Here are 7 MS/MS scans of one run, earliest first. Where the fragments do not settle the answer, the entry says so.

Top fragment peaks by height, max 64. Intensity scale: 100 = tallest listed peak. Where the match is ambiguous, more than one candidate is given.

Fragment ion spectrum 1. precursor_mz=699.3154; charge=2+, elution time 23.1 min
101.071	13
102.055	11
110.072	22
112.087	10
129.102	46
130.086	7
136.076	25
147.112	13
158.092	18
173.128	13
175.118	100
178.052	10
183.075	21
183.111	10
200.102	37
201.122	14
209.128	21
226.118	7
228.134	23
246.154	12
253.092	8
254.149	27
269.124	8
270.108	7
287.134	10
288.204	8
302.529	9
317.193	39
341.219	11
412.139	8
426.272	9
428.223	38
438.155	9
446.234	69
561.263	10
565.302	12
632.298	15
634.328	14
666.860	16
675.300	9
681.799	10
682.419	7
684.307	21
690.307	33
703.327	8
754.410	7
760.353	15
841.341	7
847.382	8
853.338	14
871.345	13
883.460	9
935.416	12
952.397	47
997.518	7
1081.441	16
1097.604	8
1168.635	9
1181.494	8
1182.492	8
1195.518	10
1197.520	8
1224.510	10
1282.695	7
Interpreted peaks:
101.071 imm Q
102.055 imm E
112.087 imm R-NH3
158.092 y1-NH3
173.128 internal LS-CO
175.118 y1
183.075 b2-NH3
183.111 internal LS-H2O
200.102 b2
201.122 internal LS
246.154 y2
269.124 b3-H2O
270.108 b3-NH3
287.134 b3
317.193 y3
428.223 y4-H2O
438.155 b4
446.234 y4
561.263 y5
632.298 y6
690.307 precursor-H2O++
703.327 y7
760.353 y8
847.382 y9
952.397 b10
1081.441 b11
1181.494 y12-NH3
1182.492 y12-NH3 isotope
Call: AQSELSGAADEAAR plus a sodium ion in place of a proton (+21.982 Da), site not determined
Match confidence: 0.90

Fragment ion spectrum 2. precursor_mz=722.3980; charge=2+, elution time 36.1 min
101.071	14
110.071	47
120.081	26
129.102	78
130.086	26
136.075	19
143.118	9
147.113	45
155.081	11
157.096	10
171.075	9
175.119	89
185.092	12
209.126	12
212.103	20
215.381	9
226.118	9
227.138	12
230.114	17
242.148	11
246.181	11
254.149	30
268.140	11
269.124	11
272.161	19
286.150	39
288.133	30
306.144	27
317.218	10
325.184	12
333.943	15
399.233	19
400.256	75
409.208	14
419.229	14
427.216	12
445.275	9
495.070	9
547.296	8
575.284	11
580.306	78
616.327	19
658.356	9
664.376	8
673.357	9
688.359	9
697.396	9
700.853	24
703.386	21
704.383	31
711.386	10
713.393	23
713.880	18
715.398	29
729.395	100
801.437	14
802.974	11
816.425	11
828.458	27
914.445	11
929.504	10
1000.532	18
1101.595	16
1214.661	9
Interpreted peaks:
101.071 a1
129.102 y1-H2O
130.086 y1-NH3
147.113 y1
212.103 b2-H2O
230.114 b2
242.148 internal AAV
246.181 y2
317.218 y3
325.184 b3-H2O
427.216 b4-NH3
445.275 y4
658.356 y13++
713.393 precursor-H2O++
713.880 precursor-NH3++
801.437 y8
929.504 y9
1000.532 y10
1101.595 y11
1214.661 y12
Call: QTITAQN[Deamidated]AAVQAVK
Match confidence: 0.90

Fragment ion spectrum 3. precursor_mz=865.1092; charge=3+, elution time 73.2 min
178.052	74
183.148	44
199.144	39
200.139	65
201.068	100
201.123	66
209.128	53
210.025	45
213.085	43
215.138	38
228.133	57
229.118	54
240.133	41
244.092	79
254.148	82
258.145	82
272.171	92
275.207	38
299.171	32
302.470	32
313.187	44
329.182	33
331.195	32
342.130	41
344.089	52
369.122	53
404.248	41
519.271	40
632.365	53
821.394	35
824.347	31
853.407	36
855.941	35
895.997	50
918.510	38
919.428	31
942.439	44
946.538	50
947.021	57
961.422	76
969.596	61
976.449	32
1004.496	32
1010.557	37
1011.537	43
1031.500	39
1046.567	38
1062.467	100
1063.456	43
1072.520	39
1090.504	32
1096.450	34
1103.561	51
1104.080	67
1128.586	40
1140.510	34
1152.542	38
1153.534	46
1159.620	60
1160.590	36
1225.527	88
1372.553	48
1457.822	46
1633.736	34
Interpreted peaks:
275.207 y2
369.122 b3-H2O
404.248 y3
519.271 y4
632.365 y5
895.997 y15++
946.538 y16++
1010.557 y17++
1159.620 y9
1457.822 y12
Call: ASC[Nethylmaleimide]DAQTYGIGLKELWVIDEKK via the M+1 peak
Match confidence: 0.80
Alternative assignments: ASC[Nethylmaleimide]DAQ[Deamidated]TYGIGLKELWVIDEKK - 0.10

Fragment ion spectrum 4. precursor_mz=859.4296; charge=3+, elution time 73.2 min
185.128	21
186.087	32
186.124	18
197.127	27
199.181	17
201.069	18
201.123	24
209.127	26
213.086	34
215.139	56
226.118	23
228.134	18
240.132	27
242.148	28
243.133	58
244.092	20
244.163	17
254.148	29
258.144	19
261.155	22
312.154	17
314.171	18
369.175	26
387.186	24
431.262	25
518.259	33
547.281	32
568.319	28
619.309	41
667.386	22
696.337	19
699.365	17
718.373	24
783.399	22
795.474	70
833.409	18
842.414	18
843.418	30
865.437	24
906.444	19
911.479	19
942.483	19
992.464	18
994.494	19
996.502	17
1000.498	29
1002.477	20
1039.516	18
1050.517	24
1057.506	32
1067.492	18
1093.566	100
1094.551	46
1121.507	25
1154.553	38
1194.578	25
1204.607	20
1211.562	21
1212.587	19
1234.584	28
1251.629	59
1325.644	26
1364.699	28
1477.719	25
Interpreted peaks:
186.124 y2-H2O
215.139 a2
228.134 internal GLG
240.132 internal GSI-H2O
243.133 b2
258.144 internal GSI
261.155 y3
312.154 internal PDV
314.171 internal VDV
369.175 b4-H2O
387.186 b4
431.262 y5
547.281 y11++
568.319 y6
667.386 y7
996.502 y10
1093.566 y11
1211.562 b11
1234.584 y13-NH3
1251.629 y13
1364.699 y14
Call: IEGSITGPC[Nethylmaleimide]VEIGTPDVDVHGLGGK via the M+1 peak
Match confidence: 0.90

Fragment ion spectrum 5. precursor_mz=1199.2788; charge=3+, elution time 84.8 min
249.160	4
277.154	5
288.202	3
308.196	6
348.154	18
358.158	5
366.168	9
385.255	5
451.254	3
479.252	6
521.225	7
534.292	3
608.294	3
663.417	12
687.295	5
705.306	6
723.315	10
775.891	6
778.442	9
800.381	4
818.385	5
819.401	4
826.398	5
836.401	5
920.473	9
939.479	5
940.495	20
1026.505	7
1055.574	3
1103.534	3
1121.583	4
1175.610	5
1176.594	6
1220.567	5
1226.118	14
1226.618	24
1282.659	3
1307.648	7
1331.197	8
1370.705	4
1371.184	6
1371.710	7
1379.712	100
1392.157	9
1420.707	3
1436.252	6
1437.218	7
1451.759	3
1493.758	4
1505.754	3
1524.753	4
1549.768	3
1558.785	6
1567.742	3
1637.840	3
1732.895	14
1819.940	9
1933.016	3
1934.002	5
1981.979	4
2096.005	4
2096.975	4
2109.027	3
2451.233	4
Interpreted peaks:
249.160 internal YL-CO
277.154 internal YL
288.202 y2
308.196 internal LPP
348.154 b3-H2O
358.158 internal LED
366.168 b3
451.254 a4
479.252 b4
521.225 internal YLED
534.292 internal PPLPE
608.294 b5
663.417 y5
705.306 b6-H2O
723.315 b6
778.442 y6
818.385 b7-H2O
836.401 b7
1121.583 y9
1226.118 y21++
1226.618 y21++ isotope
1282.659 y22++
1307.648 y11
1331.197 y23++
1370.705 y24-H2O++
1371.184 y24-NH3++
1379.712 y24++
1420.707 y12
1436.252 y25++
1493.758 y26++
1549.768 y27-NH3++
1732.895 y15
1819.940 y16
1933.016 y17
2451.233 y21
Call: TTYLEDLPPLPEYELSPSKLGEEVDDVYLIR via the M+2 peak
Match confidence: 0.99

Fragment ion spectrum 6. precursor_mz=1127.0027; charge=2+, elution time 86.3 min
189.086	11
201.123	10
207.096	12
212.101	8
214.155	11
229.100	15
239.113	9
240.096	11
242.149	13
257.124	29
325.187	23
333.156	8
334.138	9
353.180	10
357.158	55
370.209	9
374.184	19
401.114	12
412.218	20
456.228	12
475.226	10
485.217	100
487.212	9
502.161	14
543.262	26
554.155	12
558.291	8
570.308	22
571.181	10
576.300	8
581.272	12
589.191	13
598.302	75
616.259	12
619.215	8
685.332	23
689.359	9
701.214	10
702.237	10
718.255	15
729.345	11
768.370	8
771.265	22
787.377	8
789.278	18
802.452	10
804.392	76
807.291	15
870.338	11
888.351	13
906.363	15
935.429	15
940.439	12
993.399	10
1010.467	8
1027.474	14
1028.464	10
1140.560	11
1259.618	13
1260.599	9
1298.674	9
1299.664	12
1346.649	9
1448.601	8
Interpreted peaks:
189.086 b2
207.096 y2
325.187 internal PNL
334.138 internal DFA
357.158 internal PMQ
370.209 internal QQI
401.114 internal GC[Nethylmaleimide]D
412.218 internal SPNL
456.228 internal PNLM
485.217 internal PMQQ
502.161 internal TGC[Nethylmaleimide]D
558.291 y5-H2O
571.181 b5-H2O
576.300 y5
589.191 b5
598.302 internal PMQQI
685.332 internal PMQQIS
718.255 b6-H2O
787.377 y7-NH3
789.278 b7-H2O
804.392 y7
807.291 b7
888.351 b8-H2O
906.363 b8
935.429 y8
993.399 b9
1259.618 y11
1346.649 y12
1448.601 b13
Call: STGC[Nethylmaleimide]DFAVSPNLMPMQQIST via the M+1 peak
Match confidence: 0.90

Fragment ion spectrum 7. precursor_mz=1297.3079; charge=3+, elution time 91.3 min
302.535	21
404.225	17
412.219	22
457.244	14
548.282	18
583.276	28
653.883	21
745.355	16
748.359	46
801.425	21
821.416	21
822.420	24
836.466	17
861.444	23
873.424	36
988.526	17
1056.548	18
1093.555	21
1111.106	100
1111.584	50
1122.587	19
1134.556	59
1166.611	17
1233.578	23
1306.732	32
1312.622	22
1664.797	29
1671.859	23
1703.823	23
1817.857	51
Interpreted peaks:
404.225 y3
583.276 b6
748.359 y6
861.444 y7
1134.556 y9
1312.622 b12
1703.823 y14-NH3
1817.857 y15
Call: GGEEPLPEGLFWLLVTGQM[Oxidation]PTEEQVSWLSQEWAK via the M+2 peak
Match confidence: 0.55

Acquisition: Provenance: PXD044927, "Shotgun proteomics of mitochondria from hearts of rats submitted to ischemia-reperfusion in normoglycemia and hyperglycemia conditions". This sample is of Rattus norvegicus origin. Experimental condition: material: cardiac mitochondria; treatment: ex vivo ischemia-reperfusion; medium: hyperglycemic Krebs-Henseleit buffer. Protein digestion was performed with trypsin. Run on Q Exactive HF.